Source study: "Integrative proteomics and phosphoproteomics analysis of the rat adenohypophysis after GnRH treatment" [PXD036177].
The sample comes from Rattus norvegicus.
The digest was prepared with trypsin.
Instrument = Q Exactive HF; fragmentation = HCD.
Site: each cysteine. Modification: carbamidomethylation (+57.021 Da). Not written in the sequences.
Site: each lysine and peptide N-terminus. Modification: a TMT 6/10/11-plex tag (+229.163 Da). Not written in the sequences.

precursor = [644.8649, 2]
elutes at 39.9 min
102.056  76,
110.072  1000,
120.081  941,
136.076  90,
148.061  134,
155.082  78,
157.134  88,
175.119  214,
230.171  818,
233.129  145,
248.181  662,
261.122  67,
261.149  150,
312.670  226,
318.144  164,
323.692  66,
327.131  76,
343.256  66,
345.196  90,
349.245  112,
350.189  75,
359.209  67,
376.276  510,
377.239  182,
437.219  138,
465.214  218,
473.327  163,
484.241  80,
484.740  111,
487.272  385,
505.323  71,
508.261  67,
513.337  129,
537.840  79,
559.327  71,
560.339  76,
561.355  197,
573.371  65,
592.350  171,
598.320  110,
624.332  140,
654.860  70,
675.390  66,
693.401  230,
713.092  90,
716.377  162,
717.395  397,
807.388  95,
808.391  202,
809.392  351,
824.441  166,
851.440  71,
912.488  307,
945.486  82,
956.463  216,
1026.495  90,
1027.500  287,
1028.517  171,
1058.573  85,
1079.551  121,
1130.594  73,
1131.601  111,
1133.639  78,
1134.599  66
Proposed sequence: FPGLNENLR
Reliability: highly likely, 85%
PTMs: only the fixed ones
Theoretical neutral mass: 1287.7138 Da
Explained intensity: 22%
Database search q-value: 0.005
Measured neutral mass: 1287.715 Da
Marked peaks:
102.056  76 (E immonium),
110.072  1000 (?),
120.081  941 (F immonium),
136.076  90 (?),
148.061  134 (?),
155.082  78 (?),
157.134  88 (?),
175.119  214 (y1),
230.171  818 (intact tag),
233.129  145 (?),
248.181  662 (?),
261.122  67 (?),
261.149  150 (?),
312.670  226 (?),
318.144  164 (?),
323.692  66 (?),
327.131  76 (?),
343.256  66 (?),
345.196  90 (?),
349.245  112 (a1),
350.189  75 (?),
359.209  67 (?),
376.276  510 (?),
377.239  182 (b1),
437.219  138 (?),
465.214  218 (?),
473.327  163 (?),
484.241  80 (?),
484.740  111 (?),
487.272  385 (?),
505.323  71 (?),
508.261  67 (?),
513.337  129 (?),
537.840  79 (?),
559.327  71 (?),
560.339  76 (?),
561.355  197 (?),
573.371  65 (?),
592.350  171 (?),
598.320  110 (?),
624.332  140 (?),
654.860  70 (?),
675.390  66 (?),
693.401  230 (?),
713.092  90 (?),
716.377  162 (?),
717.395  397 (?),
807.388  95 (?),
808.391  202 (?),
809.392  351 (?),
824.441  166 (?),
851.440  71 (?),
912.488  307 (y8),
945.486  82 (?),
956.463  216 (?),
1026.495  90 (?),
1027.500  287 (?),
1028.517  171 (?),
1058.573  85 (?),
1079.551  121 (?),
1130.594  73 (?),
1131.601  111 (?),
1133.639  78 (?),
1134.599  66 (?)